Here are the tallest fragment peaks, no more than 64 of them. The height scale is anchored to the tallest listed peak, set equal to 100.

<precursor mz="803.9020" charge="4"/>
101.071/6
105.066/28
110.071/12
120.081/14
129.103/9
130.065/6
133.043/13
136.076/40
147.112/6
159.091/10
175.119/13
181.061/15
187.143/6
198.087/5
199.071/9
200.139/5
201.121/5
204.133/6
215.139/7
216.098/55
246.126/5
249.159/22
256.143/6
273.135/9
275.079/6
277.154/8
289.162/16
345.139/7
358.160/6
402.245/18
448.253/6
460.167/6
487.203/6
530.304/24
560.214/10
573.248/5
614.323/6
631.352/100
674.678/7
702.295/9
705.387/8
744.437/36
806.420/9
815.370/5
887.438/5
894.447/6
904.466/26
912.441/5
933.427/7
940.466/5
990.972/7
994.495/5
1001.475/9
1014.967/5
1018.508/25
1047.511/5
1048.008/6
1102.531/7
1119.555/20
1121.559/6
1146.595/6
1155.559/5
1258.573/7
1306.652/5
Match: SQEDLEIALTHKDDNISALTNC(cam)ITQLNR
Confidence in the match: very strong
Could also be: nothing close
Modifications: carbamidomethylation on C22; Mass error: +0.3 ppm; Backbone bonds with an ion: 16 of 27; Protein: Transport and Golgi organization protein 1 homolog (Mia3, Q8BI84); Taxon: Mus musculus; Residues the ladder does not order: S1-Q2, A8-A18
Peak annotations: 101.071 immonium Q, 110.071 immonium H, 133.043 immonium C(cam), 175.119 y1, 187.143 int. LT-CO, 198.087 b2-H2O, 199.071 b2-NH3, 201.121 int. IS, 215.139 int. LT, 216.098 b2, 275.079 int. NC(cam), 289.162 y2, 345.139 b3, 358.160 int. EDL, 402.245 y3, 460.167 b4, 487.203 int. EDLE, 530.304 y4, 573.248 b5, 614.323 y5-NH3, 631.352 y5, 702.295 b6, 744.437 y6, 815.370 b7, 887.438 y7-NH3, 904.466 y7, 990.972 b18^2, 1001.475 y8-NH3, 1018.508 y8, 1047.511 b19^2, 1048.008 b19^2+i, 1102.531 y9-NH3, 1119.555 y9

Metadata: Taxonomy: Mus musculus. Sample details: genotype: wild type; material: spleen; extract: integral membrane fraction (carbonate-extracted); time: adult. The protein sample was treated with trypsin for digestion.